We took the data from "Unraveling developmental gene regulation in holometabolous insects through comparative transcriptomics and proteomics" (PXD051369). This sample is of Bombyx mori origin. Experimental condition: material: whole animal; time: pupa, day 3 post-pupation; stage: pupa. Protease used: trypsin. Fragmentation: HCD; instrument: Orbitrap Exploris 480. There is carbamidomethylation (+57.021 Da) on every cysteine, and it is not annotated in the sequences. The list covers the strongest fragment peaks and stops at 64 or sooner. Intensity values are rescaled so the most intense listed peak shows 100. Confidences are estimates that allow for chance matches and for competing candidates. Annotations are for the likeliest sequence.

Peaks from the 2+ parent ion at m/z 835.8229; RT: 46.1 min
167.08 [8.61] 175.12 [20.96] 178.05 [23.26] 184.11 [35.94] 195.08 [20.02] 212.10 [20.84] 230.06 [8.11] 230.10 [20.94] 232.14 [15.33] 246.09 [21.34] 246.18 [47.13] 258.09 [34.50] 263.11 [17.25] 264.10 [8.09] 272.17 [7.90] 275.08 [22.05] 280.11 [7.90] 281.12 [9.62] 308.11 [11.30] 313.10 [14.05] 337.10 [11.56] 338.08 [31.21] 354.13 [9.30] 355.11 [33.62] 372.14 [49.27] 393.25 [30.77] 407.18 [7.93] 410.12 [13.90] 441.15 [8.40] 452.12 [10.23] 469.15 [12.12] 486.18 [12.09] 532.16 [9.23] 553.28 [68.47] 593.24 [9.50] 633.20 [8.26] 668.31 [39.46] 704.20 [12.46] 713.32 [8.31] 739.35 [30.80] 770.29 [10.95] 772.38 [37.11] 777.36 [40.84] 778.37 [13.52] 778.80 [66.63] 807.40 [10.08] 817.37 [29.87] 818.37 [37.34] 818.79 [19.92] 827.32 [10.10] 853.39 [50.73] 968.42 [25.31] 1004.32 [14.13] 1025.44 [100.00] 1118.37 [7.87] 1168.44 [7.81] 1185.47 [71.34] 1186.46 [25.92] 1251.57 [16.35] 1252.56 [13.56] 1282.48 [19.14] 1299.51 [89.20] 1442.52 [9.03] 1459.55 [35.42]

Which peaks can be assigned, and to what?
{"246.18": "y2 +VK", "393.25": "y3 +F", "553.28": "y4 +C", "668.31": "y5 +D", "739.35": "y6 +A", "853.39": "y7 +N", "968.42": "y8 +D", "1025.44": "y9 +G", "1185.47": "y10 +C", "593.24": "y10^2+", "1299.51": "y11 +N", "1459.55": "y12 +C", "778.80": "y13^2+ +P", "212.10": "b2 +NP", "372.14": "b3 +C", "486.18": "b4 +N", "1118.37": "b10", "1168.44": "y10-NH3", "1282.48": "y11-NH3", "1442.52": "y12-NH3", "770.29": "y13-NH3^2+", "195.08": "b2-NH3", "354.13": "b3-H2O", "355.11": "b3-NH3", "469.15": "b4-NH3", "184.11": "a2", "827.32": "precursor-NH3^2+", "230.10": "int. PC-CO", "258.09": "int. PC", "275.08": "int. CN", "280.11": "int. CF-CO", "308.11": "int. CF", "407.18": "int. CFV", "532.16": "int. PCNC"}

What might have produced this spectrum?
1. NPCNCGDNADCFVK: very high

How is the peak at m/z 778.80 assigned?
The signal at m/z 778.80 is annotated y13^2+: the last 13 residues (PCNCGDNADCFVK), charge 2+.